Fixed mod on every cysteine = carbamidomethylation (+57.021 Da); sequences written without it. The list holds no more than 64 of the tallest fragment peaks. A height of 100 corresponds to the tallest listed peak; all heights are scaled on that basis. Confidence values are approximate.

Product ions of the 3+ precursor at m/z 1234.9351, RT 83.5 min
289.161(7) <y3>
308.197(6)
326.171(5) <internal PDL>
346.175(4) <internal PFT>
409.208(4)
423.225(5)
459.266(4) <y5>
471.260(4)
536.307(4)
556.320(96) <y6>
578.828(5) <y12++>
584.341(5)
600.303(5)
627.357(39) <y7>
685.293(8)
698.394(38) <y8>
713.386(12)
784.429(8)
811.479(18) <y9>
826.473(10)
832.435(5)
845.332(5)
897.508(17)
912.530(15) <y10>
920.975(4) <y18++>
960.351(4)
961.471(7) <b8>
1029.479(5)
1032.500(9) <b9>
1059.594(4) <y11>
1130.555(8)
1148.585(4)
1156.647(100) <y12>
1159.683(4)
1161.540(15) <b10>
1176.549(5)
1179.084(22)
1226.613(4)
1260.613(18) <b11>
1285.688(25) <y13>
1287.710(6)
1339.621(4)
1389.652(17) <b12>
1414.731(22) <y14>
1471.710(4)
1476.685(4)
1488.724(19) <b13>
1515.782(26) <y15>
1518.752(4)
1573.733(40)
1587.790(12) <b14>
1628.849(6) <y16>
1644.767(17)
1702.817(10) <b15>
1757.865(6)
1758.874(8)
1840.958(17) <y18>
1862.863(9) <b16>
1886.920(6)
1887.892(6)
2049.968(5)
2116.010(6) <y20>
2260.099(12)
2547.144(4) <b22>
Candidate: ALKENFEEAEVEVVDCPDLTEEPFTLAAPGLGGR, very high
Matched intensity: 67%; Protein: Peptidase S1 domain-containing protein (A0A7M7HGU3); Location: 452-485; Observed mass: 3701.783 Da; Order taken from the database: A1-E8, P17-D18, G30-L31, G32-R34
Likely interfering peptide: LPPLYEIAPHYFYNSELFEK/2 at m/z 1235.62, with 308.197 -> b3, 423.225 -> y3, 536.307 -> y4, 584.341 -> b5, 713.386 -> b6, 826.473 -> b7, 897.508 -> b8, 1176.549 -> y9, 1339.621 -> y10, 1476.685 -> y11, 1573.733 -> y12, 1644.767 -> y13, 2049.968 -> y16, 2260.099 -> y18

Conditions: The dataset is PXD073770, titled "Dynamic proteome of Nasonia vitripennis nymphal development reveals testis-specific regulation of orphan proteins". Sampled organism(s): Nasonia vitripennis. Proteins were subjected to digestion with trypsin. For these measurements the instrument was Q Exactive HF.